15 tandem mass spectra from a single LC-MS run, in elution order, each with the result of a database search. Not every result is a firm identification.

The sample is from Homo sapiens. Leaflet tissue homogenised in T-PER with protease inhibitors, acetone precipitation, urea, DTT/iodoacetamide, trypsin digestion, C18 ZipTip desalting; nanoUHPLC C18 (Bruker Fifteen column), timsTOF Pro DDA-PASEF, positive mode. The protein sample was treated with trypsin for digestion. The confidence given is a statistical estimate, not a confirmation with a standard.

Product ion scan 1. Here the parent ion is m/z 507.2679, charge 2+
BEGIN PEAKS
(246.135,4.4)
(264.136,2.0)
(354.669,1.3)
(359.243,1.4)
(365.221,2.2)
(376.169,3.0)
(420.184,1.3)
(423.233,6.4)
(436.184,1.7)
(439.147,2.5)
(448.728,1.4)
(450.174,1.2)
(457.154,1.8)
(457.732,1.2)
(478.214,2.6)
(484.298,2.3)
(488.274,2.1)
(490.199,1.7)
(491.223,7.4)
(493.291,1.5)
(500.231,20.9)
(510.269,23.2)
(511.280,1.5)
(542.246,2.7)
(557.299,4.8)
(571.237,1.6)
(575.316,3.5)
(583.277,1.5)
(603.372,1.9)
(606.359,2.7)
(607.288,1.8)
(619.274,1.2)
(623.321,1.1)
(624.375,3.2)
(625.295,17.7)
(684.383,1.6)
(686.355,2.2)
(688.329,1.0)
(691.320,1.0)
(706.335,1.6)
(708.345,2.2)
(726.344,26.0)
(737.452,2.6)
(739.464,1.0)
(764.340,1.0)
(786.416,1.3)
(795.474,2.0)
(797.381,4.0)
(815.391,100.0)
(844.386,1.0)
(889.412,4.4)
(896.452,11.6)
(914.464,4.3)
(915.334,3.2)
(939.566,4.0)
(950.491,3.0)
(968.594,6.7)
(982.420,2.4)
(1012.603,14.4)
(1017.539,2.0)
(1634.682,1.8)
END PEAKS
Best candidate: VVEE[-18.0106]SELAR
Confidence: outside chance
Runners-up: VVEES[-18.0106]ELAR (outside chance); VVE[-18.0106]ESELAR (outside chance)
The doubt is over which residue is modified.
Observed mass: 1012.521 Da
Peak annotations (first sequence): 359.243 [y3] | 448.728 [y8-H2O(2+)] | 457.154 [internal EE[-18.0106]SE] | 457.732 [y8(2+)] | 488.274 [y4] | 557.299 [y5-H2O] | 575.316 [y5] | 686.355 [y6] | 797.381 [y7-H2O] | 815.391 [y7] | 896.452 [y8-H2O] | 914.464 [y8]

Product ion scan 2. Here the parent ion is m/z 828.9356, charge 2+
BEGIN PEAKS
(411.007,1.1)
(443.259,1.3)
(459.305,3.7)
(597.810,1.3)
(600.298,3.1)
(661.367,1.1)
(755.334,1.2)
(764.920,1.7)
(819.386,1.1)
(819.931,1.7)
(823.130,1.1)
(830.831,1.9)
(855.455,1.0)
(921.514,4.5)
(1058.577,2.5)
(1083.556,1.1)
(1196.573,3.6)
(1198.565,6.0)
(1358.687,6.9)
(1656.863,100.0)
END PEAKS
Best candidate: [+57.0215]-AAVYHHFISDGVRK
Confidence: outside chance
Runners-up: none
Observed mass: 1655.857 Da
Peak annotations: 459.305 [y4] | 661.367 [y6] | 819.931 [parent-H2O(2+)] | 921.514 [y8] | 1058.577 [y9] | 1083.556 [b9] | 1198.565 [b10] | 1358.687 [y11] | 1656.863 [parent]

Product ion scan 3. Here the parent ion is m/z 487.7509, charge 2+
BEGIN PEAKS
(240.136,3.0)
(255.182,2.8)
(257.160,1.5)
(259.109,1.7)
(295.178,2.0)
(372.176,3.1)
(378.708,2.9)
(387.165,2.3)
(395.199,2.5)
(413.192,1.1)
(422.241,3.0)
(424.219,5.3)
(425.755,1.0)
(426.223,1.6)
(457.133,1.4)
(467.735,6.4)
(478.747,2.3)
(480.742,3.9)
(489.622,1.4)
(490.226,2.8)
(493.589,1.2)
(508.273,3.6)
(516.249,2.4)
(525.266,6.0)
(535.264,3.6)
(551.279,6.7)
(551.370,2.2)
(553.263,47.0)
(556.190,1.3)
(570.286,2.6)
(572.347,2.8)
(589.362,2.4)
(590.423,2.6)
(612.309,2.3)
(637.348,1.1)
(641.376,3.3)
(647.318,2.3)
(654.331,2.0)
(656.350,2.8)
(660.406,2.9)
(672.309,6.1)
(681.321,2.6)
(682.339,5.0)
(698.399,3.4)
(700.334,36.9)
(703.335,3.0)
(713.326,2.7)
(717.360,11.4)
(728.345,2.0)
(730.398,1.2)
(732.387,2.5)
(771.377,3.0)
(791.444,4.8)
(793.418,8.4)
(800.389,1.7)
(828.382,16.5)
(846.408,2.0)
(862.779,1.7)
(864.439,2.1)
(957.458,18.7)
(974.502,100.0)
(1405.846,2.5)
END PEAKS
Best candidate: no confident match
Observed mass: 973.487 Da

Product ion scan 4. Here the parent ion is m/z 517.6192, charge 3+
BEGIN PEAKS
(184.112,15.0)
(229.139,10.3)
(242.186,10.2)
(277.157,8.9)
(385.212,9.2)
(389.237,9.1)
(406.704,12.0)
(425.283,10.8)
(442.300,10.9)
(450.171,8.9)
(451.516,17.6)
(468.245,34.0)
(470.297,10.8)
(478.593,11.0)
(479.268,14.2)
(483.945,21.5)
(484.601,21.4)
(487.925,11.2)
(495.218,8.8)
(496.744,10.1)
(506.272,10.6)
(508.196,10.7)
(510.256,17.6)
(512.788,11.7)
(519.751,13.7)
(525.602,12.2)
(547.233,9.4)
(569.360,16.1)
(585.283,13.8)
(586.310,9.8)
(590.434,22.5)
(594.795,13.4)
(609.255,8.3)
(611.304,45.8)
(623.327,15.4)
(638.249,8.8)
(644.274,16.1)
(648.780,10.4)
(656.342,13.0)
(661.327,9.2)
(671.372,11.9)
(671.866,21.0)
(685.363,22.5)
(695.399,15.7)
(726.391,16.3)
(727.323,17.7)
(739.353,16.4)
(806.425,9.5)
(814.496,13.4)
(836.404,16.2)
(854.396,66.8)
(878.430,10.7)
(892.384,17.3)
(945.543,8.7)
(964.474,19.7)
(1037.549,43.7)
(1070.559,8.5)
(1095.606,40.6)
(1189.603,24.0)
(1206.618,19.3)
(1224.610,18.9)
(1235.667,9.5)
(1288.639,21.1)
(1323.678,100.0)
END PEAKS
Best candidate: VKVELKN[+0.9840]GATYEAK
Confidence: secure
Runners-up: none
Calculated mass: 1549.8352 Da; Share of listed intensity explained: 29%; Observed mass: 1549.836 Da
Peak annotations: 470.297 [internal KVEL] | 510.256 [y4] | 512.788 [b10-NH3(2+)] | 569.360 [b5] | 611.304 [y5] | 726.391 [y13(2+)] | 854.396 [y8] | 964.474 [y9-H2O] | 1224.610 [y11] | 1323.678 [y12]

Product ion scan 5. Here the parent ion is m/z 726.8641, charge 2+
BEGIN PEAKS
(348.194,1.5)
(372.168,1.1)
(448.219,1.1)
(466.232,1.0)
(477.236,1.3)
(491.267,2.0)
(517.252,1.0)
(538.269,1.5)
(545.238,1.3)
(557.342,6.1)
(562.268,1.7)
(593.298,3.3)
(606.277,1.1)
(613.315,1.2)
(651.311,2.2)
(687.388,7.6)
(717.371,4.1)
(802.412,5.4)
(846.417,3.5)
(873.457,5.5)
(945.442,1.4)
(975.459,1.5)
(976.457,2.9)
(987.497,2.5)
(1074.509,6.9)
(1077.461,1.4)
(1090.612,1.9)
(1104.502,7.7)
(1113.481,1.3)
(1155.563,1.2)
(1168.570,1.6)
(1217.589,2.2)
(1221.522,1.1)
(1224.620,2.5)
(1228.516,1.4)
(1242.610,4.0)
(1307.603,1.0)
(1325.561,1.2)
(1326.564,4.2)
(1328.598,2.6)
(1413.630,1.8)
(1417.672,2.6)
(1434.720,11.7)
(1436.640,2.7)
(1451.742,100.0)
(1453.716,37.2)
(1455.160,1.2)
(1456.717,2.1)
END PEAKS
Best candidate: [-18.0106]-EVGPTNADPVC[+57.0215]LAK
Confidence: favoured
Runners-up: none
Observed mass: 1451.714 Da
Peak annotations: 448.219 [b5-H2O] | 466.232 [b5] | 491.267 [y4] | 562.268 [b6-H2O] | 593.298 [y11(2+)] | 651.311 [b7] | 687.388 [y6] | 802.412 [y7] | 873.457 [y8] | 945.442 [b10-NH3] | 987.497 [y9] | 1168.570 [y11-NH3] | 1224.620 [y12-H2O] | 1242.610 [y12]

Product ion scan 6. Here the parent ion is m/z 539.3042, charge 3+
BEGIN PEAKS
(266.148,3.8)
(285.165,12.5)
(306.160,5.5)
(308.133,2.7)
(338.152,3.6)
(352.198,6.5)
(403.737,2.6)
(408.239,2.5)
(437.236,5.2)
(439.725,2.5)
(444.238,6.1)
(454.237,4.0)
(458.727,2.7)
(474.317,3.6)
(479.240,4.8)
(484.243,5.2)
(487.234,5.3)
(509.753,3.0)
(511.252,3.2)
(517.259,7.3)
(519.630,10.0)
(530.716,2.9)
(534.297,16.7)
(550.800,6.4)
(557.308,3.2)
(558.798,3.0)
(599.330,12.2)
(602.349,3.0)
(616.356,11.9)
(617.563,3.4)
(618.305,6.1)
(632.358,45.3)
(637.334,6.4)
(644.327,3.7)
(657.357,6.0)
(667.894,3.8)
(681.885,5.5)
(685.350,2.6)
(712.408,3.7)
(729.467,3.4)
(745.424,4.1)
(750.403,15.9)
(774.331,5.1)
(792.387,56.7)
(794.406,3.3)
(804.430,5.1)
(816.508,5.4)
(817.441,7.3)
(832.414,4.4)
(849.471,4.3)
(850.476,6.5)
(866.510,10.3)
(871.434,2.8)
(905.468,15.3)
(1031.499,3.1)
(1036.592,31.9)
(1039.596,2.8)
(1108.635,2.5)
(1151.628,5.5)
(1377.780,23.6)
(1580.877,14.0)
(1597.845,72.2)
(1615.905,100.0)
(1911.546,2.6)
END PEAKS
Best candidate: none found
Observed mass: 1614.891 Da

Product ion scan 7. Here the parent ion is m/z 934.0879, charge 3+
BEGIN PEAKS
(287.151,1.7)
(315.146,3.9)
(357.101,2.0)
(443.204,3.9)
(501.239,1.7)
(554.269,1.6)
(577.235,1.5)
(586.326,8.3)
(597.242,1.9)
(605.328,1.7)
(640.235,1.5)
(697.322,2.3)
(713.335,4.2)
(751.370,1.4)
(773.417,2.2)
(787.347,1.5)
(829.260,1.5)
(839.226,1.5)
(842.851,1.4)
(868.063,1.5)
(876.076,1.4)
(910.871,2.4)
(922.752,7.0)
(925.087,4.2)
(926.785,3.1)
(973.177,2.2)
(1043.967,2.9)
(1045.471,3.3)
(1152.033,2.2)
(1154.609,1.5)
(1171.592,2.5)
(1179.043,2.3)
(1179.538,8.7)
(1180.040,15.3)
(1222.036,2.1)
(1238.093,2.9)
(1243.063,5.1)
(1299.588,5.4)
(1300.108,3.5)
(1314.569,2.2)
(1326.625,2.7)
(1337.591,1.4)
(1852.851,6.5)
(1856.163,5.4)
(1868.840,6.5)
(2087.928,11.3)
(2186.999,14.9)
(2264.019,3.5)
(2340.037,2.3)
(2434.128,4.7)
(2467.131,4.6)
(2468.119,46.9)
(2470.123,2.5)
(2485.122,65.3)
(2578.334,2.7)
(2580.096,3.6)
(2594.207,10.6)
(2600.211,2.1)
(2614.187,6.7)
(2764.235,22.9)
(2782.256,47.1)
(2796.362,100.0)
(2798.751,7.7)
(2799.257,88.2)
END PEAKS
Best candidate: unknown
Observed mass: 2799.242 Da

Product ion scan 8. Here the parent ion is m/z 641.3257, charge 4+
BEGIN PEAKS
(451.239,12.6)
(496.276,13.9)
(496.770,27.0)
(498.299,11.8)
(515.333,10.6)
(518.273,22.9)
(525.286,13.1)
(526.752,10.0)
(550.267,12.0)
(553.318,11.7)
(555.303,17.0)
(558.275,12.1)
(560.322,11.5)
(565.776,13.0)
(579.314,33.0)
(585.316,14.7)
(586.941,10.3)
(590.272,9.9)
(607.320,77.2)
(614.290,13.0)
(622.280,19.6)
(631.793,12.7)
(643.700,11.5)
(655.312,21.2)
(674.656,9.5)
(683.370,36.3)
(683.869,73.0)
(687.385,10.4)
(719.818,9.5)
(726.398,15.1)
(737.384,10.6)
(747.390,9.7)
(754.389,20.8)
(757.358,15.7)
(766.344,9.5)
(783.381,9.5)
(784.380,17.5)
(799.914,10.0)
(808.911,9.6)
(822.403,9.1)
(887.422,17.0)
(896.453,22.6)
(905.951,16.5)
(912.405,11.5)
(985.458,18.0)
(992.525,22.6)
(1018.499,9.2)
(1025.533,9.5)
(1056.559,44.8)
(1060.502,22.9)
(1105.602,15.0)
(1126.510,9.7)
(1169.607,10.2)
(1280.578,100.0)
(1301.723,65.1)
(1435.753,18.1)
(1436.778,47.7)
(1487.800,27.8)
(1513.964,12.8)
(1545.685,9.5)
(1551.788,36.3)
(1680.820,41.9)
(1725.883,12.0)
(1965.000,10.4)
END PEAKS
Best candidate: QKPD[-18.0106]GVFQEDAPVIHQEM[+15.9949]IGGLR
Confidence: outside chance
Runners-up: QKPDGVFQED[-18.0106]APVIHQEM[+15.9949]IGGLR (outside chance); QKPDGVFQE[-18.0106]DAPVIHQEM[+15.9949]IGGLR (outside chance)
The doubt is over which residue is modified.
Observed mass: 2561.274 Da
Peak annotations (first sequence): 451.239 [y8-H2O(2+)] | 498.299 [y5-NH3] | 515.333 [y5] | 585.316 [y10(2+)] | 590.272 [b11-H2O(2+)] | 607.320 [b6] | 683.370 [y12(2+)] | 726.398 [a7] | 754.389 [b7] | 822.403 [b15(2+)] | 896.453 [y16-NH3(2+)] | 992.525 [y9-CH4SO] | 1126.510 [b10] | 1169.607 [y10] | 1436.778 [y13] | 1487.800 [y14-CH4SO] | 1551.788 [y14] | 1680.820 [y15]

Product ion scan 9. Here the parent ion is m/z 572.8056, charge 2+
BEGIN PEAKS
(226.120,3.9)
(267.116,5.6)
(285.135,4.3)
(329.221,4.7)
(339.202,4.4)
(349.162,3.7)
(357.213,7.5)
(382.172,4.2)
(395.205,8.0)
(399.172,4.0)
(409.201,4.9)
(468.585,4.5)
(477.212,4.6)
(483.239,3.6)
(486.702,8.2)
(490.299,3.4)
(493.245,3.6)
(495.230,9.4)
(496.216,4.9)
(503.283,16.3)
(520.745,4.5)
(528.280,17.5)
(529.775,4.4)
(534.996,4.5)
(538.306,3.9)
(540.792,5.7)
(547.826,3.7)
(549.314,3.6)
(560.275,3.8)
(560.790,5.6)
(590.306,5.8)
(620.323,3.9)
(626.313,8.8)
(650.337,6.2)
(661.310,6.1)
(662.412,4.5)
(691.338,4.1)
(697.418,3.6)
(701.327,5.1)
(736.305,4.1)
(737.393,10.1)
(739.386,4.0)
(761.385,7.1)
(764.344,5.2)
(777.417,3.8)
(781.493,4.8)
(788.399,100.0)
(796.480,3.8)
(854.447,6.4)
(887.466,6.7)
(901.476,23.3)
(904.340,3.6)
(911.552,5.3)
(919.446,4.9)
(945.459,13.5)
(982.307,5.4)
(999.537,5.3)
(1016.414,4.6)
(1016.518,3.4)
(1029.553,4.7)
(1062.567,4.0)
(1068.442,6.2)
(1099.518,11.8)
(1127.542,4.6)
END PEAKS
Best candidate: N[+0.9840]KIPYSFFK
Confidence: probable
Runners-up: none
Calculated mass: 1143.5964 Da; Share of listed intensity explained: 36%; Observed mass: 1143.597 Da
Peak annotations: 226.120 [b2-H2O] | 329.221 [a3] | 339.202 [b3-H2O] | 357.213 [b3] | 382.172 [internal SFF] | 528.280 [y4] | 691.338 [y5] | 788.399 [y6] | 901.476 [y7]

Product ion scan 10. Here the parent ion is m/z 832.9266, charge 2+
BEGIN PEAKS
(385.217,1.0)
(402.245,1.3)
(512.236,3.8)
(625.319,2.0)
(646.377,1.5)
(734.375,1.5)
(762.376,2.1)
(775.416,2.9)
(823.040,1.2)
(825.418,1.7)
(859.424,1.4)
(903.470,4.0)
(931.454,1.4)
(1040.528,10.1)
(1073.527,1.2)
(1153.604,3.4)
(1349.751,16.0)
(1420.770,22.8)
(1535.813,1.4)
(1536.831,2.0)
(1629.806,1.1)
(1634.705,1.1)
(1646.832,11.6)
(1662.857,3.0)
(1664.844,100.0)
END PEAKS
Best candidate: EDAPVIHQEMIGGLR
Confidence: secure
Runners-up: none
Calculated mass: 1663.8352 Da; Share of listed intensity explained: 86%; Observed mass: 1663.839 Da
Peak annotations: 385.217 [y4-NH3] | 402.245 [y4] | 512.236 [b5] | 625.319 [b6] | 646.377 [y6] | 762.376 [b7] | 775.416 [y7] | 903.470 [y8] | 1040.528 [y9] | 1153.604 [y10] | 1349.751 [y12] | 1420.770 [y13] | 1535.813 [y14] | 1664.844 [parent]

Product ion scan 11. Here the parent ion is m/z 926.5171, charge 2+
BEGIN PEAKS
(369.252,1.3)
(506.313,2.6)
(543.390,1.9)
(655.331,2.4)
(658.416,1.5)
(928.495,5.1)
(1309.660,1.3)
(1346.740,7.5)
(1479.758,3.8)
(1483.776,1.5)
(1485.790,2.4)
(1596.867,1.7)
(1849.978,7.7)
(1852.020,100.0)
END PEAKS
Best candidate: [+57.0215]-VVLHPNYSQVDIGLIK
Confidence: outside chance
Runners-up: none
Observed mass: 1851.020 Da
Peak annotations: 369.252 [b3] | 506.313 [b4] | 543.390 [y5] | 655.331 [b11(2+)] | 658.416 [y6] | 1309.660 [b11] | 1346.740 [y12] | 1479.758 [b13] | 1483.776 [y13] | 1596.867 [y14]

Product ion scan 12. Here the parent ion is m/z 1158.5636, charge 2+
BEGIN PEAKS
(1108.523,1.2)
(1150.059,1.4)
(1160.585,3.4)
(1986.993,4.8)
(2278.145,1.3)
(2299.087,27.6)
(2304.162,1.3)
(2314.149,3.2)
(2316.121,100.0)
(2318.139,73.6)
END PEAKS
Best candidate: QSNN[+0.9840]KYAASSYLSLTPEQWK
Confidence: outside chance
Runners-up: QSN[+0.9840]NKYAASSYLSLTPEQWK (outside chance); QSNNKYAASSYLSLTPEQ[+0.9840]WK (outside chance)
The doubt is over which residue is modified.
Observed mass: 2315.113 Da
Peak annotations (first sequence): 1150.059 [parent-NH3(2+)] | 1986.993 [y17] | 2316.121 [parent]

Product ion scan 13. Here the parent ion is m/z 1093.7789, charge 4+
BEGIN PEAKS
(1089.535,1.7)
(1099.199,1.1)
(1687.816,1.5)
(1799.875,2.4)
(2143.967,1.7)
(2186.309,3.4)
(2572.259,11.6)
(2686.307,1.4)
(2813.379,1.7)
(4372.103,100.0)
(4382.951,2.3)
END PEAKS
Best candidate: TPFVTHPGYDTGN[+0.9840]GIQLPGTSGQQPSVGQQMIFEEHGFRR
Confidence: uncertain
Runners-up: none
Observed mass: 4371.086 Da
Peak annotations: 1089.535 [parent-NH3(4+)] | 1799.875 [b17] | 2686.307 [y24] | 4372.103 [parent]

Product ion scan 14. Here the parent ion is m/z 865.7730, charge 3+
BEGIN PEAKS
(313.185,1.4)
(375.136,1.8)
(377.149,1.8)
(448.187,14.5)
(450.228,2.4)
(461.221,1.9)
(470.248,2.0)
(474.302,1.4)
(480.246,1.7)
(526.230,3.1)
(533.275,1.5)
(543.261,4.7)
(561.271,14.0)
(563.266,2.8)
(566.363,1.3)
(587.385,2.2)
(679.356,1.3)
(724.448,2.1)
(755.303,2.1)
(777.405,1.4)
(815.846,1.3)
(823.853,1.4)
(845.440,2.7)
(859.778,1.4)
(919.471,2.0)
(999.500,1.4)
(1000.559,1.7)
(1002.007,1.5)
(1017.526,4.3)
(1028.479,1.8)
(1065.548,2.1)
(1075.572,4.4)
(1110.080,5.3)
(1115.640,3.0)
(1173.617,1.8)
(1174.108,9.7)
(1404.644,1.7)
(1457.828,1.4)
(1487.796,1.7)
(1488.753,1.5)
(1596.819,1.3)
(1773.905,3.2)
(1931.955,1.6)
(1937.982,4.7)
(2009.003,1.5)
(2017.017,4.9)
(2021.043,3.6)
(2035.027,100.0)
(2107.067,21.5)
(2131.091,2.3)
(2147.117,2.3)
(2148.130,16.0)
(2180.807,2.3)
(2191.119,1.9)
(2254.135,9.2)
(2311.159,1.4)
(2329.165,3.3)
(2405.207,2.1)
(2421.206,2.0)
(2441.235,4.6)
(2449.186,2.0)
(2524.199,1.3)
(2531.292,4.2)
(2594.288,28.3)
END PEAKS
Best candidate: TM[+15.9949]QALPYSTVGNSNN[+0.9840]YLHLSVLR
Confidence: uncertain
Runners-up: TM[+15.9949]QALPYSTVGN[+0.9840]SNNYLHLSVLR (outside chance); TM[+15.9949]QALPYSTVGNSN[+0.9840]NYLHLSVLR (outside chance); TM[+15.9949]QALPYSTVGNSNNYLHLSVLR via the M+1 peak (outside chance)
Observed mass: 2594.297 Da
Peak annotations (first sequence): 313.185 [internal QAL] | 377.149 [b3] | 448.187 [b4] | 474.302 [y4] | 533.275 [a5] | 543.261 [b5-H2O] | 561.271 [b5] | 587.385 [y5] | 724.448 [y6] | 1065.548 [y19-H2O(2+)] | 1110.080 [y20(2+)] | 1174.108 [y21(2+)] | 1937.982 [y17] | 2017.017 [y18-H2O] | 2035.027 [y18] | 2131.091 [y19-NH3] | 2148.130 [y19] | 2421.206 [b22]

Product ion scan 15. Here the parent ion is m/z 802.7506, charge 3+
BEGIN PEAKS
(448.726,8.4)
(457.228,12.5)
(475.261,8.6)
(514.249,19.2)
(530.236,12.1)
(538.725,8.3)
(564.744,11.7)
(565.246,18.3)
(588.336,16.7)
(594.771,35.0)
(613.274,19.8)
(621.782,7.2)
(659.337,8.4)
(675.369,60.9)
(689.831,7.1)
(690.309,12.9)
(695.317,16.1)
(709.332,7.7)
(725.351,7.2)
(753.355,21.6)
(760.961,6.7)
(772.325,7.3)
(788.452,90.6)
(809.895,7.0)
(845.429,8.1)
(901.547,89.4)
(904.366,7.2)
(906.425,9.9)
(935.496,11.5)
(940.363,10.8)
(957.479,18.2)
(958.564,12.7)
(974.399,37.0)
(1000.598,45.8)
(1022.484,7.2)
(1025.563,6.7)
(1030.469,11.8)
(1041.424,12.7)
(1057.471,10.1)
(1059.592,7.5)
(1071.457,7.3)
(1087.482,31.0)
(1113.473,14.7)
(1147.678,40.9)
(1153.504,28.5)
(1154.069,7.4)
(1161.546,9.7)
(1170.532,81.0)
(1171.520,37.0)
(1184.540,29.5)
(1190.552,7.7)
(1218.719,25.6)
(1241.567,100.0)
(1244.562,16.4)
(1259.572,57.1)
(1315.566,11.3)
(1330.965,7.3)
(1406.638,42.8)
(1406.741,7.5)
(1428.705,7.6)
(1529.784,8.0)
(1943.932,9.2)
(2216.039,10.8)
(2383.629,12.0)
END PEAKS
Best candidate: NNNEK[+57.0215]DMALTAFVLISLQEAK
Confidence: outside chance
Runners-up: NNNEKD[+57.0215]MALTAFVLISLQEAK (outside chance); NNNE[+57.0215]KDMALTAFVLISLQEAK (outside chance); [+57.0215]-NNNEKDMALTAFVLISLQEAK (outside chance)
The doubt is over which residue is modified.
Observed mass: 2405.230 Da
Peak annotations (first sequence): 588.336 [y5] | 594.771 [b10(2+)] | 621.782 [b11-NH3(2+)] | 675.369 [y6] | 695.317 [b12-NH3(2+)] | 753.355 [b13(2+)] | 772.325 [b6] | 788.452 [y7] | 809.895 [b14(2+)] | 901.547 [y8] | 974.399 [b8] | 1000.598 [y9] | 1087.482 [b9] | 1147.678 [y10] | 1170.532 [b10-H2O] | 1171.520 [b10-NH3] | 1218.719 [y11] | 1241.567 [b11-H2O] | 1259.572 [b11] | 1406.638 [b12]